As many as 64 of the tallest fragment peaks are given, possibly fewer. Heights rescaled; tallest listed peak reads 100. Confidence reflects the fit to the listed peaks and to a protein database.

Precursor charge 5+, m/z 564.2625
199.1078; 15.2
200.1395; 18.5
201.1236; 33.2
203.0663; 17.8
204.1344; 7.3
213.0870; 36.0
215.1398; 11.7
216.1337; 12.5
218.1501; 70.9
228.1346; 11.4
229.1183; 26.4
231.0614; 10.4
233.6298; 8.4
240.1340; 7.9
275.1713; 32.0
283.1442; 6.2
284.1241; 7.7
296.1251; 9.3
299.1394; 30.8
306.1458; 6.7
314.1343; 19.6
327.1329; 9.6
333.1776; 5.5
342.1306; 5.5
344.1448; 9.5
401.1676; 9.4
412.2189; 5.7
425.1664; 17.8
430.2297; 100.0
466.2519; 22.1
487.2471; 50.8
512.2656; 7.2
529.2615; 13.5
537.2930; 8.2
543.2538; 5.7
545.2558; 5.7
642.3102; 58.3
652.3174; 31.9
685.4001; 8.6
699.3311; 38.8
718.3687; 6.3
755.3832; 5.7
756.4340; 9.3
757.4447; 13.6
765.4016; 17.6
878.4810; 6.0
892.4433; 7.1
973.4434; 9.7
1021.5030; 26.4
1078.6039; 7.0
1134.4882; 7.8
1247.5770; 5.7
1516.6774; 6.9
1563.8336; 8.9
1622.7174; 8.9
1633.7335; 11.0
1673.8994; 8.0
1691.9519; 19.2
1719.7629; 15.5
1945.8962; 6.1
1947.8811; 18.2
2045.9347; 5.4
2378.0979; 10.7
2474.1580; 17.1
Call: IDDPTDSKPEDWD[Carbamidomethyl]KPEHIPDPDAK (prob. 10%); IDDPTDSKPED[Carbamidomethyl]WDKPEHIPDPDAK (prob. 10%); IDDPTDSKPEDWDK[Carbamidomethyl]PEHIPDPDAK (prob. 10%); IDDPTDSKPE[Carbamidomethyl]DWDKPEHIPDPDAK (prob. 5%)
Measured neutral mass: 2816.276 Da
Peak identities for the first candidate:
  200.1395 y(2)-18
  201.1236 a(2)
  218.1501 y(2)
  229.1183 b(2)
  284.1241 PDA internal
  296.1251 DPT-18 internal
  314.1343 DPT internal
  333.1776 y(3)
  342.1306 PED internal
  344.1448 b(3)
  401.1676 PTDS internal
  412.2189 y(4)-18
  425.1664 PDPD internal
  430.2297 y(4)
  529.2615 PTDSK internal
  545.2558 y(5)
  642.3102 y(6)
  892.4433 y(8)
  973.4434 y(16)^2
  1021.5030 y(9)
  1945.8962 y(16)
  2474.1580 y(21)

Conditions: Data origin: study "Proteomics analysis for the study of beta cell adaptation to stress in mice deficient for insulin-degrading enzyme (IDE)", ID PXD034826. The origin of the sample is Mus musculus. Digest: trypsin. The experiment used timsTOF as its mass spectrometer. Note that fragments of known charge are reported as if singly charged.